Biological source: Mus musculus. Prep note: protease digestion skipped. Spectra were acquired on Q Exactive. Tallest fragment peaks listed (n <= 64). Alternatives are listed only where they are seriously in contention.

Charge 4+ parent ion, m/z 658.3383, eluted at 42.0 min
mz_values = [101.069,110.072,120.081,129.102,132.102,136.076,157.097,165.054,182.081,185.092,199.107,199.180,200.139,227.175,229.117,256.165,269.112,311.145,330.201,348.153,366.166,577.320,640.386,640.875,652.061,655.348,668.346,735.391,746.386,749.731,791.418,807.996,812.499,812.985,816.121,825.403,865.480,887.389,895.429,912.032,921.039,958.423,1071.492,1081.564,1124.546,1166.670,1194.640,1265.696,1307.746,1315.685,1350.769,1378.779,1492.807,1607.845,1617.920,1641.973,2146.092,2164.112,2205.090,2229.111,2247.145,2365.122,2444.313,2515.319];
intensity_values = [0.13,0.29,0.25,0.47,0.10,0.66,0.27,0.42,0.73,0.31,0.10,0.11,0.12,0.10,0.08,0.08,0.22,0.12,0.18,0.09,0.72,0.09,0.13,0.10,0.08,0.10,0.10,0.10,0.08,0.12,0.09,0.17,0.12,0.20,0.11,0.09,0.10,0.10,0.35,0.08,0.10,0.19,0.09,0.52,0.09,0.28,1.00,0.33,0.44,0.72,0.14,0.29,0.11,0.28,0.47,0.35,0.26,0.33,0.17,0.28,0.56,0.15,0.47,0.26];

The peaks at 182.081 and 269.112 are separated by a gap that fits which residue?
It works out to 87.031, which fits serine (S) (residue mass 87.032).

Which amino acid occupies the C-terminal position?
The residue is tyrosine (Y).

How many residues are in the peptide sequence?
24 residues.

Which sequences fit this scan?
VGVFQHGKVEIIANDQGNRTTPSY
How sure: 0.99

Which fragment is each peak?
1194.640 -> b11, 182.081 -> y1, 366.166 -> y3, 136.076 -> imm Y, 2247.145 -> b21-H2O, 1081.564 -> b10, 129.102 -> a2, 1307.746 -> b12, 895.429 -> y8, 2164.112 -> b20, 185.092 -> int(PS), 1378.779 -> b13, 110.072 -> imm H, 1166.670 -> a11, 1607.845 -> b15, 157.097 -> b2, 2146.092 -> b20-H2O, 120.081 -> imm F, 269.112 -> y2, 101.069 -> imm Q, 1492.807 -> b14, 199.180 -> int(II-CO), 668.346 -> b6, 227.175 -> int(II), 199.107 -> int(TP), 825.403 -> y22+++, 348.153 -> y3-H2O, 229.117 -> int(VE), 256.165 -> b3